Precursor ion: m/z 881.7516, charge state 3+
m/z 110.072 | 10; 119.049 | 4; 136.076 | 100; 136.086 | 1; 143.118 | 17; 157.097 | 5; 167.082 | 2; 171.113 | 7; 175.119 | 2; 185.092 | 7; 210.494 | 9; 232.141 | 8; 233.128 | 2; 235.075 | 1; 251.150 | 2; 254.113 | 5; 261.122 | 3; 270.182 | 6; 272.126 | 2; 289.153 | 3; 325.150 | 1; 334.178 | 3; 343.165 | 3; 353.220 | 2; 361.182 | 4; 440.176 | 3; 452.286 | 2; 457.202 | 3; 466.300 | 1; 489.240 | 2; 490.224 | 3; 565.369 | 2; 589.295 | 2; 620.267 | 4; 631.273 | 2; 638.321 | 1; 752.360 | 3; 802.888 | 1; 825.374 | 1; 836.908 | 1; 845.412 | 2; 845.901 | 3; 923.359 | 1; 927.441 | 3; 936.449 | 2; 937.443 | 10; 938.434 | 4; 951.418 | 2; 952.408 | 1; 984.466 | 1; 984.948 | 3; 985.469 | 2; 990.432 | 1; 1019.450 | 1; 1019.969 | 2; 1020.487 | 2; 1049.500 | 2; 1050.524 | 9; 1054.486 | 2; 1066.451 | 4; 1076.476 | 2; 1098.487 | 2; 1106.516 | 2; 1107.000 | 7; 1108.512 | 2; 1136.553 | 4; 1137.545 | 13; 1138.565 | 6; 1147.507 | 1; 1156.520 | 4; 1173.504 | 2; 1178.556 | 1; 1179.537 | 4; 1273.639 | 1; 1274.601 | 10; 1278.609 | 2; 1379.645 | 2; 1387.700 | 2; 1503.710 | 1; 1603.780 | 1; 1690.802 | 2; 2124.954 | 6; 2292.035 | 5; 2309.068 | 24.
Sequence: GIYPSSANYSTDLHSLGQYVQ[+0.9840]EGR, probability 0.98
Mods: deamidation on Q21
Elemental formula: C115H171N31O41
Theoretical neutral mass: 2642.2249 Da
Bond coverage: 19 of 23
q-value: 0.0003
Protein: Glucose-6-phosphate isomerase (pgi, P80860)
Taxon: Bacillus subtilis
Precursor neutral mass: 2642.233 Da
What each peak is: y1 = 175.12; y2 = 232.14; y3 = 361.18; y4 = 490.22; y5 = 589.30; y6 = 752.36; y8 = 937.44; y9 = 1050.52; y10 = 1137.55; y11 = 1274.60; y12 = 1387.70; y14 = 1603.78; y15 = 1690.80; y15^2 = 845.90; y16^2 = 927.44; y17^2 = 984.47; y18^2 = 1019.97; y20^2 = 1107.00; b2 = 171.11; b3 = 334.18; y15-H2O^2 = 836.91; y19-H2O^2 = 1054.49; y20-NH3^2 = 1098.49; y21-H2O = 2292.04; b19-NH3^2 = 1019.45; a2 = 143.12; internal PS-CO = 157.10; internal PS-H2O = 167.08; internal PS = 185.09; internal YP-CO = 233.13; internal LH = 251.15; internal PSS-H2O = 254.11; internal YP = 261.12; internal PSS = 272.13; internal PSSA = 343.17; internal PSSAN = 457.20; internal PSSANY = 620.27; Imm-H = 110.07; Imm-Y = 136.08

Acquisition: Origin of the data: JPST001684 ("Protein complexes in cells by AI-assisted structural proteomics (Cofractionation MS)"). The sample under study is from Bacillus subtilis subsp. subtilis str. 168. Experimental condition: strain: 168. Peptides were produced with trypsin as the protease. Spectrometer: Q Exactive.